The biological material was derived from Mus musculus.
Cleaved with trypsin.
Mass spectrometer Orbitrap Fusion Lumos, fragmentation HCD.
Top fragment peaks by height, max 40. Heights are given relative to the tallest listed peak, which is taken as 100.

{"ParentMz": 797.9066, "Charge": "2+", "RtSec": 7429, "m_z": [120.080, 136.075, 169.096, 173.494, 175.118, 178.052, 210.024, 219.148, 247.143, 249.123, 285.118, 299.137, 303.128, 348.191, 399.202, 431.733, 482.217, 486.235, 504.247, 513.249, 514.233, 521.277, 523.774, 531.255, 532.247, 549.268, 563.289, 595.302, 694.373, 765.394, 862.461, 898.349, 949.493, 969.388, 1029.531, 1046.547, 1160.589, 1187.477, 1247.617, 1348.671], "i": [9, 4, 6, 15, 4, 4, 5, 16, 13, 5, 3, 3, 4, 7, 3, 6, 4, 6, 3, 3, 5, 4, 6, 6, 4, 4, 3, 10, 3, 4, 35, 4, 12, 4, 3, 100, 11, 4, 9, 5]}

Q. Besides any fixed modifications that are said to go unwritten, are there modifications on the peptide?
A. Yes, the peptide has carbamidomethylation on C12.

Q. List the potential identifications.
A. {"VFTSNPSPAVLC(+57.02)FR": "very high"}

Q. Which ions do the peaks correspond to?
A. 1046.55 (y9) | 862.46 (y7) | 219.15 (a2) | 247.14 (b2) | 949.49 (y8) | 1160.59 (y10) | 595.30 (y4) | 120.08 (F immonium) | 1247.62 (y11) | 348.19 (b3) | 431.73 (y7^2) | 523.77 (y9^2) | 531.26 (b5-H2O) | 169.10 (internal PA) | 249.12 (internal FT) | 1348.67 (y12) | 303.13 (internal TSN) | 175.12 (y1) | 549.27 (b5) | 532.25 (b5-NH3) | 482.22 (y3) | 1029.53 (y9-NH3) | 299.14 (internal SNP) | 285.12 (internal TSN-H2O) | 694.37 (y5)